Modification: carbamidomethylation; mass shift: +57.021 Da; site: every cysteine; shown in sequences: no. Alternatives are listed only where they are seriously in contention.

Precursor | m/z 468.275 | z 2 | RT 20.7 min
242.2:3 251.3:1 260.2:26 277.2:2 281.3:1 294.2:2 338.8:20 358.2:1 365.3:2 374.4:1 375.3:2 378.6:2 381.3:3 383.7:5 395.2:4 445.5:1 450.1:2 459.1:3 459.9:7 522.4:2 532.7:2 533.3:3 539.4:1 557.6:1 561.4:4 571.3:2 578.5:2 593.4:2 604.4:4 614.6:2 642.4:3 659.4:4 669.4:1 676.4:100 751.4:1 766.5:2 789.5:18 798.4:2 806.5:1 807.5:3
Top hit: HRAPVDIK
Chance of being right: 99%
Other candidates: n/a
PTMs: none; Explained intensity: 76%; Cleavages seen: 4 of 7; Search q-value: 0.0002; Neutral mass: 934.535 Da; Order not shown by the fragments: H1-R2, A3-V5
Annotation:
* 260.2 = y2
* 375.3 = y3
* 642.4 = y6
* 294.2 = b2
* 561.4 = b5
* 676.4 = b6
* 338.8 = b6²⁺
* 789.5 = b7
* 395.2 = b7²⁺
* 242.2 = y2-H2O
* 659.4 = b6-NH3
* 533.3 = a5

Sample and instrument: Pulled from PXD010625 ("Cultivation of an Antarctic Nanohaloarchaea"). Cell pellet bead-beaten in RIPA buffer; proteins separated on 3-8% Tris-acetate gel, silver-stained, sliced by size range, reduced, alkylated, trypsin-digested in gel; nanoLC-MS/MS on Orbitrap Fusion Lumos. Sample details: run type: fraction series; organism: Candidatus Nanohaloarchaeum antarcticus with Halorubrum lacusprofundi (enrichment co-culture); material: cells (whole cell protein extract); extract: SDS-PAGE gel slice, in-gel trypsin digest; fraction: gel slice 52-95 kDa. Digestion protease: trypsin. Acquisition was done on Orbitrap Fusion Lumos. MS2 resolution: low (0.5 m/z tolerance).